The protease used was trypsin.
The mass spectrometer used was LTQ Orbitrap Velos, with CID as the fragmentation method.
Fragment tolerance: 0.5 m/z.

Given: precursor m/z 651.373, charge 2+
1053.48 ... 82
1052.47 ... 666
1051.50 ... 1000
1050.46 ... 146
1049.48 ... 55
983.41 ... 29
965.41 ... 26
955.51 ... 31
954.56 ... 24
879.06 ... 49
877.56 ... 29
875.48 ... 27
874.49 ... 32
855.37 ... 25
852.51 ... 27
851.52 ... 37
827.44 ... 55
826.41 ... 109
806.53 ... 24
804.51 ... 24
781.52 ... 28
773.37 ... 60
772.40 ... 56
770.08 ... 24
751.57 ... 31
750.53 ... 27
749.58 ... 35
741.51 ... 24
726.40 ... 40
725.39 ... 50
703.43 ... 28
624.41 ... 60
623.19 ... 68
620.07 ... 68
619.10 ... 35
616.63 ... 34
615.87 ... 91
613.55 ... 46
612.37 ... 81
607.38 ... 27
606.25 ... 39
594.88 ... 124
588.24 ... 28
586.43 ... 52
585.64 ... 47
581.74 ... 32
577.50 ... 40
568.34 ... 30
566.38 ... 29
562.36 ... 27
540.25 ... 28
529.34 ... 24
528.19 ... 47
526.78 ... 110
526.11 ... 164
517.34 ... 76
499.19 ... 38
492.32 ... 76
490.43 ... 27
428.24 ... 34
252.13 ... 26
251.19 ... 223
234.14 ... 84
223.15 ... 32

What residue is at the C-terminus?
R, that is, arginine.

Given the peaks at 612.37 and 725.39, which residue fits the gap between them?
The match is leucine or isoleucine (L/I): gap 113.02, residue mass 113.08.

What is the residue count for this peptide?
It contains 11 residues.

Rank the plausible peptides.
IHPQTIIAGWR[+10.0083] (99%)

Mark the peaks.
223.15 (a2), 234.14 (b2-NH3), 251.19 (b2), 428.24 (y3), 499.19 (y4), 526.11 (y9^2), 594.88 (y10^2), 612.37 (y5), 725.39 (y6), 826.41 (y7), 827.44 (y7 iso1), 874.49 (b8), 954.56 (y8), 1051.50 (y9), 1052.47 (y9 iso1)

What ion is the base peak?
That's y9 at m/z 1051.50, in other words the last 9 residues (PQTIIAGWR), charge 1+.

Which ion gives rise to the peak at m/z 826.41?
mz=826.41; ion=y7; description=the last 7 residues (TIIAGWR), charge 1+